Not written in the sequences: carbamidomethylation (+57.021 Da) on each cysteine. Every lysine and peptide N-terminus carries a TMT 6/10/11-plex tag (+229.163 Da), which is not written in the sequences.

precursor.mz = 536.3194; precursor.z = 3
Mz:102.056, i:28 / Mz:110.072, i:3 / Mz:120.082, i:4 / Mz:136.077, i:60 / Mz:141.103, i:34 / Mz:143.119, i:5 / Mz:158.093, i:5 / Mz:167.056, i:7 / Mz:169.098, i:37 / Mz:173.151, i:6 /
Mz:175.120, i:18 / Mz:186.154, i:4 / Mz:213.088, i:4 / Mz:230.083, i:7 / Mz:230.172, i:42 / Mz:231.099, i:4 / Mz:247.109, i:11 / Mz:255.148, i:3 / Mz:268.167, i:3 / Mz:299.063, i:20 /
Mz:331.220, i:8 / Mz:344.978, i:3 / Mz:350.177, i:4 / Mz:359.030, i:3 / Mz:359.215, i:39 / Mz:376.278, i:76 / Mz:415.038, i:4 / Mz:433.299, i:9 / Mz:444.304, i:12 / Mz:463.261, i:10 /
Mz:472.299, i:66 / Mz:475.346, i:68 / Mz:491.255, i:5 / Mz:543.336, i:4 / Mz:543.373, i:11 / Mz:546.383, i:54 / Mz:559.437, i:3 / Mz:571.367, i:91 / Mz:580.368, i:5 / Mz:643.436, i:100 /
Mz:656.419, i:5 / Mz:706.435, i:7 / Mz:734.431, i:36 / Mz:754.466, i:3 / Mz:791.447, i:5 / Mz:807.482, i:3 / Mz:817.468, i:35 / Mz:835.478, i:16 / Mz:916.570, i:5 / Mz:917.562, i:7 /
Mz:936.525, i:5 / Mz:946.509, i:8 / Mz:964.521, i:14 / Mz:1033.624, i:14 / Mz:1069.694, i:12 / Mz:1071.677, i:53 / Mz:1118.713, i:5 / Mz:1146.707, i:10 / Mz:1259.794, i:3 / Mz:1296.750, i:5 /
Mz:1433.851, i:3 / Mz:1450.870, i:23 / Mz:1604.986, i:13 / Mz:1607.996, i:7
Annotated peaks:
643.436  y4+
571.367  b3+
376.278  y1+
475.346  y2+
472.299  b2+
136.077  Y immonium
546.383  y3+
230.172  tag ion
359.215  b1+
169.098  int PA
734.431  b4+
817.468  b5-H2O+
141.103  int PA-CO
102.056  E immonium
835.478  b5+
964.521  b6+
444.304  a2+
543.373  a3+
946.509  b6-H2O+
331.220  a1+
706.435  a4+
936.525  a6+
213.088  int TE-H2O
231.099  int TE
807.482  a5+
754.466  y5-H2O+
268.167  int PAV
Putative IDs: {"EIVYTEPAVK": 0.99}
Elemental formula: C69[13C]8H125N13[15N]2O21; Monoisotopic mass: 1605.9384 Da; Mass error: -1.2 ppm; Share of listed intensity explained: 73%; Observed mass: 1605.936 Da

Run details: Species: Cupriavidus necator H16. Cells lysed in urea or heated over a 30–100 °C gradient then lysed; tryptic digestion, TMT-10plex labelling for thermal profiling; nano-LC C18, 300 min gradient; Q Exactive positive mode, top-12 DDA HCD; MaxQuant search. Conditions of this sample: strain: H16; material: cells. enzyme=trypsin. The peptides were measured on Q Exactive. Fragments with a clear isotope pattern were recalculated as singly charged ions.